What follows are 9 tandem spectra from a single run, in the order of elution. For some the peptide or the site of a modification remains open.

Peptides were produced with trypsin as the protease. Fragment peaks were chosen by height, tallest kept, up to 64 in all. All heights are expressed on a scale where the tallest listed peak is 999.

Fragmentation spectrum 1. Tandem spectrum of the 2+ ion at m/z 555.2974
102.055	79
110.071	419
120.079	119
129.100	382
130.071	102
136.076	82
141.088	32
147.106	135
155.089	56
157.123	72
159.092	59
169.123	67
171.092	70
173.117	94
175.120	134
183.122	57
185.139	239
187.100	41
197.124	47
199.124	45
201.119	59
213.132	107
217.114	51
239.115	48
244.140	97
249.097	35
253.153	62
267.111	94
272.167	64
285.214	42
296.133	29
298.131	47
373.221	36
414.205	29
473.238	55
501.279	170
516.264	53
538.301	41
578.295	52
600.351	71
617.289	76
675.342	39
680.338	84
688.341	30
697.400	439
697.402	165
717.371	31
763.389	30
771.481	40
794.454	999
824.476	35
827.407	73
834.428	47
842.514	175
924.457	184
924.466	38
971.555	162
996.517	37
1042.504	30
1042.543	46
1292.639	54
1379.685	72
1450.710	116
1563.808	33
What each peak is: 175.120 -> y1 | 373.221 -> y3 | 501.279 -> y5 | 600.351 -> y6 | 697.400 -> y7 | 794.454 -> y8 | 996.517 -> y10 | 834.428 -> b9
Putative peptide: LSDPPVGAPTR
Match confidence: 0.90
Mass error: -6.7 ppm
Share of listed intensity explained: 29%

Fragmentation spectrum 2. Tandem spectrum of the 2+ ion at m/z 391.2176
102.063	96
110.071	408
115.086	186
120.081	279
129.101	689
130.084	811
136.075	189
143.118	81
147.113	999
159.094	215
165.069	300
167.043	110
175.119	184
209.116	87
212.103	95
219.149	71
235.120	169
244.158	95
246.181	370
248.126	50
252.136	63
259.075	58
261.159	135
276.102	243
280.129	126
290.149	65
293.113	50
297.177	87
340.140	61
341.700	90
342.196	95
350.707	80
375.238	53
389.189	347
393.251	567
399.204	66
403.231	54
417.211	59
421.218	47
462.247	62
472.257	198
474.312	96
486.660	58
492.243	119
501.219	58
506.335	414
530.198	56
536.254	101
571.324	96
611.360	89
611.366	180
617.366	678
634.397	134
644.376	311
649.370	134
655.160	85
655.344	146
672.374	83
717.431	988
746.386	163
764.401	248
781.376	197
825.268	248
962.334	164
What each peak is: -
Putative peptide: unassigned

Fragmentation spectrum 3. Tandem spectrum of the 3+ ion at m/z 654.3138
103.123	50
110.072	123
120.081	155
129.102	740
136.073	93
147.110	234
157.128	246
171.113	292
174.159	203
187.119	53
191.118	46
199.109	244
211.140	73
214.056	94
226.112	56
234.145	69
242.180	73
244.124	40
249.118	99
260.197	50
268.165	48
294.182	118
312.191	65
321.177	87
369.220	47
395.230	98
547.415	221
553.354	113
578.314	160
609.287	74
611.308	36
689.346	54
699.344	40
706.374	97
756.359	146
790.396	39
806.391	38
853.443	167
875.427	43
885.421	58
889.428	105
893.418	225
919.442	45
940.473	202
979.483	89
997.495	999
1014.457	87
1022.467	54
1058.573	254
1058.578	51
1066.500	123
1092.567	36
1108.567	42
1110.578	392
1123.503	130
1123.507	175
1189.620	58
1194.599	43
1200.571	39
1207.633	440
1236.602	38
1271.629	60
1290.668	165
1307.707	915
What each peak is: -
Putative peptide: unassigned

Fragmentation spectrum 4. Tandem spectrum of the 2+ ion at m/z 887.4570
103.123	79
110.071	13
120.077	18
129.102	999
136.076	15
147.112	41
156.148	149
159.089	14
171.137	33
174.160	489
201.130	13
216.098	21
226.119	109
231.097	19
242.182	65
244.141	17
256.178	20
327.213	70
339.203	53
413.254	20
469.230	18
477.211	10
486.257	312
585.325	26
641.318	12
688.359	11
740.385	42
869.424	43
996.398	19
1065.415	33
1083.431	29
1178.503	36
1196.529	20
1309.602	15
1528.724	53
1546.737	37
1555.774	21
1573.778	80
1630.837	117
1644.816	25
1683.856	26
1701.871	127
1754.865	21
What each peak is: -
Putative peptide: not identified

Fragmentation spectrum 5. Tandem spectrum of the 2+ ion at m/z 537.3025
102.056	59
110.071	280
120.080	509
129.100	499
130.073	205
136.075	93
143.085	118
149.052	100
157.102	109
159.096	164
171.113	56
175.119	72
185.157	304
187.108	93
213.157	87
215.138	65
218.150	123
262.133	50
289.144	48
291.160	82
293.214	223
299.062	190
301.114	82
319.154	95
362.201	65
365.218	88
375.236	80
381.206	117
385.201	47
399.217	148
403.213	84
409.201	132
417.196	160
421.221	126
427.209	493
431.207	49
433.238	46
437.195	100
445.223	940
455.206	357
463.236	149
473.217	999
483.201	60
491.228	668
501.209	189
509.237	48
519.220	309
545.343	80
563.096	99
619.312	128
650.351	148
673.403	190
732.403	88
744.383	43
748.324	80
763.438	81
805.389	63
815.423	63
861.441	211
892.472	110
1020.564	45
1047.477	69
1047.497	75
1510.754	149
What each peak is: 362.201 -> y3 | 433.238 -> y4 | 619.312 -> y5 | 732.403 -> y6 | 861.441 -> y7 | 213.157 -> b2 | 129.100 -> y1-H2O | 102.056 -> immonium E
Putative peptide: VIELWATNK
Match confidence: 0.85
Mass error: -1.2 ppm
Share of listed intensity explained: 11%
Probably mixed in: VGGFNDKEIGEVFAK (3+, m/z 537.28): 218.150 -> y2 | 365.218 -> y3 | 650.351 -> y6 | 892.472 -> y8 | 1020.564 -> y9

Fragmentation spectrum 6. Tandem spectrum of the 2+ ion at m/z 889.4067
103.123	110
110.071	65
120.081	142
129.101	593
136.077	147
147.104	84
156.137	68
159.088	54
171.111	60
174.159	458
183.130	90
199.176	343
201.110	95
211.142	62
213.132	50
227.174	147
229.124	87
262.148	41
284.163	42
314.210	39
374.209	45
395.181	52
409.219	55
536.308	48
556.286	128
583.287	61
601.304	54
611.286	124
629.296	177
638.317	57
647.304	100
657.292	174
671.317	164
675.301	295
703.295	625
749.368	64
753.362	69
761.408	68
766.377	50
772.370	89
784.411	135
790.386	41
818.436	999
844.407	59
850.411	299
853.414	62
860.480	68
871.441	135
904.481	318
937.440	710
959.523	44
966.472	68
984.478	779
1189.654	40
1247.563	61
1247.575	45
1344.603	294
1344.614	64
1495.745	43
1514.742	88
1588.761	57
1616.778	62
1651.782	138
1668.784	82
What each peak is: -
Putative peptide: no confident match

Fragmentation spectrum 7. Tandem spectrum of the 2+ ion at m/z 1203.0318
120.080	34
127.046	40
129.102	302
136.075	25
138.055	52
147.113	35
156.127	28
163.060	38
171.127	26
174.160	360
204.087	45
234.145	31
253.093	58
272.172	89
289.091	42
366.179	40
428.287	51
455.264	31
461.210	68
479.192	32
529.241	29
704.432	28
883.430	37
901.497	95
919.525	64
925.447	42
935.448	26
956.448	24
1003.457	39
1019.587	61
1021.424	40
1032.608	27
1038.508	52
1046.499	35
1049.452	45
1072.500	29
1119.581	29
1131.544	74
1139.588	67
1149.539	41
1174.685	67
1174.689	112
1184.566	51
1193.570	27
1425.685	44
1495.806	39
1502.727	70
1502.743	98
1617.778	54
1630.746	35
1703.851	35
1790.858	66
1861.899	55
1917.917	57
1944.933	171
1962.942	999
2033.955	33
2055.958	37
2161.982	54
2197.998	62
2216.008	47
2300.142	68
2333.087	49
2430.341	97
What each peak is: -
Putative peptide: none found

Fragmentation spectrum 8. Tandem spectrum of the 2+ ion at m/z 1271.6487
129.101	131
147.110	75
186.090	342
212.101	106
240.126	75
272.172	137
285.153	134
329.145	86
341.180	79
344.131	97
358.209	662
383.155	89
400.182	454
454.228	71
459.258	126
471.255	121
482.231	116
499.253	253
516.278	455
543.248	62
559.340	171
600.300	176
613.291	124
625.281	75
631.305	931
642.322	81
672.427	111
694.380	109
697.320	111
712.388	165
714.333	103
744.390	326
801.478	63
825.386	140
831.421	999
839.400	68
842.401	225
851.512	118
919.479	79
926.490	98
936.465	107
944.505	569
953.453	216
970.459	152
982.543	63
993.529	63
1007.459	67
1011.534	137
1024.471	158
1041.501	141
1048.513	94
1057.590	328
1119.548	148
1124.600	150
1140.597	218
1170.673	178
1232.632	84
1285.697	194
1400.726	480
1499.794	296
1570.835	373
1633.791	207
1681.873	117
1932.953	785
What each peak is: -
Putative peptide: no peptide assigned
Part of the spectrum fits: ANVDVTNQQAVDDLLLSLDGTPNK (2+, m/z 1270.65): 358.209 -> y3 | 400.182 -> b4 | 459.258 -> y4 | 499.253 -> b5 | 516.278 -> y5 | 600.300 -> b6 | 631.305 -> y6 | 744.390 -> y7 | 831.421 -> y8 | 842.401 -> b8 | 944.505 -> y9 | 970.459 -> b9 | 1041.501 -> b10 | 1057.590 -> y10 | 1170.673 -> y11 | 1285.697 -> y12 | 1400.726 -> y13 | 1499.794 -> y14 | 1570.835 -> y15

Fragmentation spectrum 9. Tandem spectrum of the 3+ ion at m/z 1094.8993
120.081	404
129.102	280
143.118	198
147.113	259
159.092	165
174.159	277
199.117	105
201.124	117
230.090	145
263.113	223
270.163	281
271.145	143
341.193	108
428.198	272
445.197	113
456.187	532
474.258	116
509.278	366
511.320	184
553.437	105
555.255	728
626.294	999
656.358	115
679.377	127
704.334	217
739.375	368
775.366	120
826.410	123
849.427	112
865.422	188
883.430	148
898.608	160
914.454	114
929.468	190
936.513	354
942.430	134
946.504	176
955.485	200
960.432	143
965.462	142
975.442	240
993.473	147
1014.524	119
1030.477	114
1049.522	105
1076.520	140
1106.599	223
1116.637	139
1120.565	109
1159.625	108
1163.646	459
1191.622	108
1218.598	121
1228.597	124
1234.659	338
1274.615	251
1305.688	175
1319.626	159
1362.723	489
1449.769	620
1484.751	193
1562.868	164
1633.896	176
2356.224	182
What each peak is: -
Putative peptide: unknown